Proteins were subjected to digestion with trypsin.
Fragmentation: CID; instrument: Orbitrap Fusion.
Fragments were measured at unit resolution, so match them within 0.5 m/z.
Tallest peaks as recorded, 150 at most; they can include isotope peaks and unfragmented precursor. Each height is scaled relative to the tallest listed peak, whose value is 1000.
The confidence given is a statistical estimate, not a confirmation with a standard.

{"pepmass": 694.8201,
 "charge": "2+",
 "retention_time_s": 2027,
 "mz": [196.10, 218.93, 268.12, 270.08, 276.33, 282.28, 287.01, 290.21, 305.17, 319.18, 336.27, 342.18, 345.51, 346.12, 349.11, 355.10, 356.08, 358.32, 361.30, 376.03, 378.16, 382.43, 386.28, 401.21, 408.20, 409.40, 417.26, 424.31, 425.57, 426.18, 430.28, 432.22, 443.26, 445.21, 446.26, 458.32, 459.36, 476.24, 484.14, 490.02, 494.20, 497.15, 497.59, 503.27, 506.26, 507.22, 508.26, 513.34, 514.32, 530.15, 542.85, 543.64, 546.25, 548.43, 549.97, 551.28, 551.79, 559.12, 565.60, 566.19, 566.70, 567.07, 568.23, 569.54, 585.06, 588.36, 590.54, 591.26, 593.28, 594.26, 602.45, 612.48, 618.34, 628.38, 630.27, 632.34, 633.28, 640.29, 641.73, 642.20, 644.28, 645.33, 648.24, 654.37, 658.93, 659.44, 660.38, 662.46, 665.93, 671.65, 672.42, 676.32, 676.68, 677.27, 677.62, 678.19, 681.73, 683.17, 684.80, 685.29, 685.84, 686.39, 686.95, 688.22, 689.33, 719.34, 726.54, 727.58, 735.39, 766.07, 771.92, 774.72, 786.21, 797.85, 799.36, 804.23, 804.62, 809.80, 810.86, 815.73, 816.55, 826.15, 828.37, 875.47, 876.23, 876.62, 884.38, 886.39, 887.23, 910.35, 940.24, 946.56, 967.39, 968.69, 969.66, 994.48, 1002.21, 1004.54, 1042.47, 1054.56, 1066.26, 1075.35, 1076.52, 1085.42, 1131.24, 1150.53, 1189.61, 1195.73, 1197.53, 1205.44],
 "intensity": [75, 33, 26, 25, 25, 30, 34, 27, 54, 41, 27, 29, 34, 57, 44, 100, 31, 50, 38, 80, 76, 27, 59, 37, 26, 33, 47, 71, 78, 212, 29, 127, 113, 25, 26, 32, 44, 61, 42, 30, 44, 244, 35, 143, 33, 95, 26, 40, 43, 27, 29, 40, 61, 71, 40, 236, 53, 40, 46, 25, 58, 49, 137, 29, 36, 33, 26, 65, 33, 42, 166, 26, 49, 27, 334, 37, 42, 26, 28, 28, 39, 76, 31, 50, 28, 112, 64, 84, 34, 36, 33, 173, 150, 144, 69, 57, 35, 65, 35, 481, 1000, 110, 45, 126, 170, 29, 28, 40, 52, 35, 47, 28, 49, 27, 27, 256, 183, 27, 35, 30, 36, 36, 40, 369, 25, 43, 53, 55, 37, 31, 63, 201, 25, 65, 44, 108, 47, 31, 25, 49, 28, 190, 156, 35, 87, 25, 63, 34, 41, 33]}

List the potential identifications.
QEGGAAADADASGIR
Confidence in the match: very high, 99%

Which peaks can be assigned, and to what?
b4-NH3 at 355.10, b4-NH3 isotope at 356.08, b5-NH3 at 426.18, y4 at 432.22, b5 at 443.26, b6-NH3 at 497.15, y5 at 503.27, b6 at 514.32, b7-NH3 at 568.23, y6 at 618.34, prec-H2O 2+ at 685.84, y7 at 689.33, y8 at 804.23, y9 at 875.47, b10 at 886.39, b10 isotope at 887.23, y10 at 946.56, b14-NH3 at 1197.53